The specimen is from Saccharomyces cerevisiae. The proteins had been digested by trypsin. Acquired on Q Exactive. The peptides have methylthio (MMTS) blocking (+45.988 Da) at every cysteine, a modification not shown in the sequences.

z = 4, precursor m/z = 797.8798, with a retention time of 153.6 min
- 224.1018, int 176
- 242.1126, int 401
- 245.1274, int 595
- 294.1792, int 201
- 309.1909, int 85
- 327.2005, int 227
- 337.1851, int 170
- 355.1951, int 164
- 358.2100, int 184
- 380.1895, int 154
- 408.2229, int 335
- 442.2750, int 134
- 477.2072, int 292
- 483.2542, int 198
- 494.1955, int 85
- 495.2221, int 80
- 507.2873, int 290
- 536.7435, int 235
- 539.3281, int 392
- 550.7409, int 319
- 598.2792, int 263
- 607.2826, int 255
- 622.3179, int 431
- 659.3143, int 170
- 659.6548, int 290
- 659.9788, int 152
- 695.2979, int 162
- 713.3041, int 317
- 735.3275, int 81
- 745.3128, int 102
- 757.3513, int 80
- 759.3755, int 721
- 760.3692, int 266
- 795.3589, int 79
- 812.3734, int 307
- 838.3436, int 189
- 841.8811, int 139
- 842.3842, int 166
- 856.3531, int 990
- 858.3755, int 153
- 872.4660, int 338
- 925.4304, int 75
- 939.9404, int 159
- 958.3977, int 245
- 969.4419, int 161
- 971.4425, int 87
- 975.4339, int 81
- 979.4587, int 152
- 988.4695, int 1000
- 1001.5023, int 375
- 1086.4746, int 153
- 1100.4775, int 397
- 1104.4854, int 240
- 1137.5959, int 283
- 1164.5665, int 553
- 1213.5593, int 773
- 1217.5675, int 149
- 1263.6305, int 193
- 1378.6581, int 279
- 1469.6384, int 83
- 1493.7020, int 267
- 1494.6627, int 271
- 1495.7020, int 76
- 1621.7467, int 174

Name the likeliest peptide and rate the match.
GPDSHSFQPFLPGSIQDDVYEIHDVNFK, probability 99%

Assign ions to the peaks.
294.1792 y2 | 408.2229 y3 | 507.2873 y4 | 622.3179 y5 | 759.3755 y6 | 380.1895 y6²⁺ | 872.4660 y7 | 1001.5023 y8 | 1164.5665 y9 | 1263.6305 y10 | 1378.6581 y11 | 1621.7467 y13 | 939.9404 y16²⁺ | 988.4695 y17²⁺ | 659.3143 y17³⁺ | 494.1955 b5 | 856.3531 b8 | 477.2072 b9²⁺ | 1100.4775 b10 | 550.7409 b10²⁺ | 1213.5593 b11 | 607.2826 b11²⁺ | 979.4587 y17-H2O²⁺ | 838.3436 b8-H2O | 598.2792 b11-H2O²⁺ | 242.1126 a3 | 245.1274 PF internal | 355.1951 LPGS internal | 358.2100 PFL internal | 483.2542 PGSIQ internal | 659.6548 y17³⁺ iso1